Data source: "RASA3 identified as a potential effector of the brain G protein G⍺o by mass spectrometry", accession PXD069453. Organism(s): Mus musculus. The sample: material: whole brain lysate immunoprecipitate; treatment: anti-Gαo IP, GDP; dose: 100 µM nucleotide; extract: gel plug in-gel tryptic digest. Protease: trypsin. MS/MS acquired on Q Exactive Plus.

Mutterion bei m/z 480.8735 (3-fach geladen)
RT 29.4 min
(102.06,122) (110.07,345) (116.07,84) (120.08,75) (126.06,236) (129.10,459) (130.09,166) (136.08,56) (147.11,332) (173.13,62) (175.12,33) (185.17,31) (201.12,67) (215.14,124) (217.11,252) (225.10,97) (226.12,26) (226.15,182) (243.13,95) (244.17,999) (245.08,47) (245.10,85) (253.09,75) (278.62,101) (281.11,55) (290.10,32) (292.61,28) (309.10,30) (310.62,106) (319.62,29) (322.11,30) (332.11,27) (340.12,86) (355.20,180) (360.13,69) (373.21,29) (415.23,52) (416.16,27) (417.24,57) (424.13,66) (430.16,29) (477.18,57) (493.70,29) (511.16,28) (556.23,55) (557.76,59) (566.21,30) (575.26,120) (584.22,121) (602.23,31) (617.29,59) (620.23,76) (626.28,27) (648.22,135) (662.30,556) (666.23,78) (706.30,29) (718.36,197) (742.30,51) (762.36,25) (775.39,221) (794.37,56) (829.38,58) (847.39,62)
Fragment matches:
147.11  y1
244.17  y2
373.21  y3
575.26  y5
662.30  y6
775.39  y7
557.76  y10^2
626.28  y11^2
666.23  b5
477.18  b8^2
129.10  y1-H2O
130.09  y1-NH3
226.15  y2-H2O
355.20  y3-H2O
309.10  b2-H2O
424.13  b3-H2O
511.16  b4-H2O
648.22  b5-H2O
173.13  int. LS-CO
201.12  int. LS
225.10  int. SH
245.08  int. DE
253.09  int. HD
290.10  int. SSD
322.11  int. HDS-H2O
332.11  int. SDE
340.12  int. HDS
102.06  imm E
110.07  imm H
Proposed sequence: [+42.0106]-M[+15.9949]HDSHLSSDEPK (90%)
Chemical formula: C58H89N17O24S; Calculated mass: 1439.5987 Da; Precursor mass error: -0.0 ppm; Backbone bonds with an ion: 9 of 11; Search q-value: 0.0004; Source protein: Excitatory amino acid transporter 2 (Slc1a2, P43006); Neutral mass: 1439.599 Da